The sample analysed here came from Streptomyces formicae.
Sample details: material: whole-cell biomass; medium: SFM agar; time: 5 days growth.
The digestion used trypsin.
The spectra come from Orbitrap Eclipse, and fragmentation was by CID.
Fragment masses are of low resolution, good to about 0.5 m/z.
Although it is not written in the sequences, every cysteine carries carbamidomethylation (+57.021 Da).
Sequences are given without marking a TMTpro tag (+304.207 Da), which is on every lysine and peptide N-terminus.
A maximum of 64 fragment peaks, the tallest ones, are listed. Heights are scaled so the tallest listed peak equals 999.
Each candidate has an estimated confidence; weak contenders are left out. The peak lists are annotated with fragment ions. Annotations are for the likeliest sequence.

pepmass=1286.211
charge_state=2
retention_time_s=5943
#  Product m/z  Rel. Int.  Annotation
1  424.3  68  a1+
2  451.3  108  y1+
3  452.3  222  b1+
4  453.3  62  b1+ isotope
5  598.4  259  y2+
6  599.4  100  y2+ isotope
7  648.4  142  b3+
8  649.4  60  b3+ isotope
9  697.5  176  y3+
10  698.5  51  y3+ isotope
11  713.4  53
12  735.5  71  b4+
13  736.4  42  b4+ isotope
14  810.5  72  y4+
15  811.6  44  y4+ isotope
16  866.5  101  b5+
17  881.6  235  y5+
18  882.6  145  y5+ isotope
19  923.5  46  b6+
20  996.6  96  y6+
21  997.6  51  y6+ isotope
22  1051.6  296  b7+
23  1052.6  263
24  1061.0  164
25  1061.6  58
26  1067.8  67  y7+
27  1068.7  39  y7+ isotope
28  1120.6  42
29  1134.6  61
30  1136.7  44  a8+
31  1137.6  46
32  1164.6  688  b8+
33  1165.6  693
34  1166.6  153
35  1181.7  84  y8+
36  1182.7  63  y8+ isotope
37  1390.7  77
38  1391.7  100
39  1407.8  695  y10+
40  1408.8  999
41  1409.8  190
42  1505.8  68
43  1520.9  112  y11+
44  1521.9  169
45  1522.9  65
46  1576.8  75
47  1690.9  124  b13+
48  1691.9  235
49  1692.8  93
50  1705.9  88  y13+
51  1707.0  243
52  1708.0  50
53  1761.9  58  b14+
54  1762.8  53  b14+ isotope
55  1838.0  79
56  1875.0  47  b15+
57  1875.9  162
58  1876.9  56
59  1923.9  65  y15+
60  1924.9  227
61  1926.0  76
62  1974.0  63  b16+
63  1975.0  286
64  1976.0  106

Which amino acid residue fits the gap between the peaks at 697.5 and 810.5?
The interval measures 113.0 and matches leucine or isoleucine (L/I), residue mass 113.1.

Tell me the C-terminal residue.
Residue: lysine (K).

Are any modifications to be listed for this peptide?
None to report.

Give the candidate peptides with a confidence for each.
1. FPVSMGQLPENADALVFK	99%

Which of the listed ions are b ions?
b1, b3, b4, b5, b6, b7, b8, b13, b14, b15 and b16.

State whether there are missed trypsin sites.
Missed sites: 0.